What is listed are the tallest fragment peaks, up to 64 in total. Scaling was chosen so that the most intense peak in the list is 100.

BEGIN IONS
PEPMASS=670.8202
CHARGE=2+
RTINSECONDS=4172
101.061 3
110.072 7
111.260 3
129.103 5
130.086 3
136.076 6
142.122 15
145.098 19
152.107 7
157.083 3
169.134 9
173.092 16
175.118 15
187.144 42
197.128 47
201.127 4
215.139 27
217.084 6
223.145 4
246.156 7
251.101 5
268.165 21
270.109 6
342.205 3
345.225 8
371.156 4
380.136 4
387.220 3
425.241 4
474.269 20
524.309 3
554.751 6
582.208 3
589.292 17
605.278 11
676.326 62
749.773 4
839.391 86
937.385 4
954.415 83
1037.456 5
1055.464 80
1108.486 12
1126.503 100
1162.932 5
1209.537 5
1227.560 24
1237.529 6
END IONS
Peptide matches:
1) LTATDYSDEVAR	0.99
Modified residues: none
Elemental formula: C56H89N15O23
Precursor mass error: +0.2 ppm
Explained intensity: 88%
From protein: Probable 2-methylcitrate dehydratase (PDH1, Q12428)
Location: 392-403
Neutral mass: 1339.626 Da
Peptide ends: one end was not made by the enzyme
Residues whose order the peaks leave open: none
Marked peaks: y1 +R (175.118), y2 +A (246.156), y3 +V (345.225), y4 +E (474.269), y5 +D (589.292), y6 +S (676.326), y7 +Y (839.391), y8 +D (954.415), y9 +T (1055.464), y10 +A (1126.503), y11 +T (1227.560), b2 +LT (215.139), b4 +AT (387.220), y8-NH3 (937.385), y9-H2O (1037.456), y10-H2O (1108.486), y10-H2O++ (554.751), y11-H2O (1209.537), y11-H2O++ (605.278), b2-H2O (197.128), b3-H2O (268.165), a2 (187.144), int. TA-CO (145.098), int. TA (173.092), int. TD (217.084), int. YS (251.101), immonium Y (136.076)

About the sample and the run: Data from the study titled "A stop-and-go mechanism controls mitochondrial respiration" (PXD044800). Taxonomy: Saccharomyces cerevisiae. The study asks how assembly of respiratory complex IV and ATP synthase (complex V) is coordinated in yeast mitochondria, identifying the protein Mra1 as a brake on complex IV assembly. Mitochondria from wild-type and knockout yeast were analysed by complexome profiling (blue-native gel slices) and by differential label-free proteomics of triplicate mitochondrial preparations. Sample details: material: mitochondria. Proteolysis was carried out with trypsin. Spectra were acquired on Orbitrap Exploris 480.